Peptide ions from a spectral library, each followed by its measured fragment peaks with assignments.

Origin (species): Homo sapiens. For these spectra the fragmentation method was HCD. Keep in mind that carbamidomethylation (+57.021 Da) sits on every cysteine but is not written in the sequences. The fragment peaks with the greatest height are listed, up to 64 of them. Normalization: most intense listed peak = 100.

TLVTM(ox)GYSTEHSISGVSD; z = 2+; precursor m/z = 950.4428
	187.145; 52 [a2]
	215.141; 100 [b2]
	221.079; 77 [y2]
	244.130; 26 [int. SGV]
	249.092; 7 [int. TM(ox)]
	269.187; 4
	294.953; 5
	314.210; 41 [b3]
	320.148; 4 [y3]
	331.163; 15 [int. SGVS]
	377.169; 23 [y4]
	397.247; 5 [b4-H2O]
	399.331; 12
	399.383; 4
	415.257; 13 [b4]
	464.202; 67 [y5]
	544.285; 15 [b5-H2O]
	562.294; 11 [b5]
	669.813; 6
	683.808; 15
	718.842; 12 [b13 2+]
	725.321; 4
	733.837; 6
	741.348; 4
	762.365; 7 [b14 2+]
	764.372; 10 [b7-H2O]
	776.866; 7
	781.872; 23 [b15-H2O 2+]
	782.374; 35 [b7]
	782.865; 4
	784.829; 4 [y15-H2O 2+]
	790.871; 34 [b15 2+]
	793.842; 19 [y15 2+]
	801.378; 6 [y8]
	826.408; 20
	826.910; 28
	831.400; 15 [b16-H2O 2+]
	840.408; 36 [b16 2+]
	840.909; 47 [b16 2+ isotope]
	843.378; 17 [y16 2+]
	851.399; 4 [b8-H2O]
	870.437; 4
	875.420; 14
	883.925; 7 [b17 2+]
	884.422; 13 [b17 2+ isotope]
	918.453; 4
	930.425; 5 [y9]
	932.427; 5
	941.441; 17 [prec-H2O 2+]
	941.934; 24 [prec-NH3 2+]
	1031.467; 6 [y10]
	1118.502; 32 [y11]
	1236.599; 5
	1281.566; 5 [y12]
	1323.635; 5
	1338.578; 21 [y13]
	1339.599; 14
	1418.683; 5 [b13-H2O]
	1436.690; 30 [b13]
	1485.625; 10 [y14]
	1523.719; 12 [b14]
	1586.672; 25 [y15]
	1587.700; 22
	1686.765; 4
Confidence in the match: very high, 99%

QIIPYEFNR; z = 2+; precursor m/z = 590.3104
	129.065; 2
	131.082; 1
	159.076; 1
	196.144; 5
	197.128; 4
	214.155; 20 [a2]
	224.139; 10 [b2-H2O]
	225.122; 2 [b2-NH3]
	233.128; 2
	242.149; 27 [b2]
	310.211; 3
	337.223; 14 [b3-H2O]
	338.209; 3 [b3-NH3]
	355.233; 14 [b3]
	413.197; 45 [y6 2+]
	436.229; 3 [y3]
	469.739; 7 [y7 2+]
	565.271; 5 [y4]
	581.305; 54 [prec-H2O 2+]
	689.364; 2
	690.359; 3
	728.334; 6 [y5]
	825.387; 100 [y6]
	938.472; 29 [y7]
	1019.522; 1
Confidence in the match: very high, 99%

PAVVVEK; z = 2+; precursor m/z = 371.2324
	111.045; 2
	129.056; 5
	129.103; 19 [y1-H2O]
	130.087; 17 [y1-NH3]
	139.088; 1
	141.092; 2
	141.103; 48 [a2]
	143.119; 1 [int. AV-CO]
	147.114; 26 [y1]
	167.083; 2
	169.084; 2
	169.098; 53 [b2]
	171.114; 5 [int. AV]
	171.150; 7 [int. VV-CO]
	199.145; 14 [int. VV]
	222.126; 1
	225.160; 1
	229.119; 6 [int. VE]
	240.136; 9
	240.172; 1 [a3]
	258.146; 22 [y2-H2O]
	267.000; 5
	268.167; 31 [b3]
	268.979; 7
	270.183; 18 [int. AVV]
	276.157; 27 [y2]
	284.011; 3
	285.011; 94
	286.011; 13
	298.214; 7 [int. VVV]
	299.063; 5
	303.022; 1
	328.189; 5 [int. VVE]
	339.040; 1
	339.206; 2
	339.241; 10 [a4]
	341.257; 2
	351.206; 1
	355.072; 100
	367.189; 1
	367.236; 26 [b4]
	369.251; 5 [int. AVVV]
	373.083; 4
	375.226; 35 [y3]
	399.226; 4
	427.256; 2 [int. VVVE]
	438.309; 2 [a5]
	466.306; 8 [b5]
	470.298; 1
	474.294; 29 [y4]
	496.276; 3
	498.294; 3
	573.364; 52 [y5]
	644.401; 70 [y6]
Confidence in the match: very high, 99%